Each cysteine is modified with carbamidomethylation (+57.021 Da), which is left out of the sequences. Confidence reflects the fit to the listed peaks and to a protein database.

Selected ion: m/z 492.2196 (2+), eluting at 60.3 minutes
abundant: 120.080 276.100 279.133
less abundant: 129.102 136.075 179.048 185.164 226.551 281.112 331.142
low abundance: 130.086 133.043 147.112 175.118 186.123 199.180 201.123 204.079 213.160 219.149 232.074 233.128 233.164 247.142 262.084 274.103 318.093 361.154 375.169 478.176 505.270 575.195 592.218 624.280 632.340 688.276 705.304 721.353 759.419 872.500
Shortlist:
#1 CAVM[Oxidation]NLPY - high
Formula: C42H66N10O13S2
Precursor error: -0.6 ppm
Share of listed intensity explained: 34%
Bonds covered: 5 of 7
Species: Fervidobacterium changbaicum
Precursor neutral mass: 982.425 Da
Peptide ends: one end was not made by the enzyme
Annotation: a1+ (133.04) | Imm-Y (136.08) | a2+ (204.08) | b2+ (232.07) | y2+ (279.13) | b3+ (331.14) | VM[Oxidation]N internal (361.15) | M[Oxidation]NL internal (375.17) | b4+ (478.18) | b5-NH3+ (575.20) | b5+ (592.22) | b6-NH3+ (688.28) | b6+ (705.30)

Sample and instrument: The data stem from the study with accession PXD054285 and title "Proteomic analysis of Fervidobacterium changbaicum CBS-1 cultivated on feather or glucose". The sample is from Fervidobacterium changbaicum. Conditions of this sample: strain: CBS-1; genome: CP026721. The proteins had been digested by trypsin. Run on Orbitrap Exploris 480.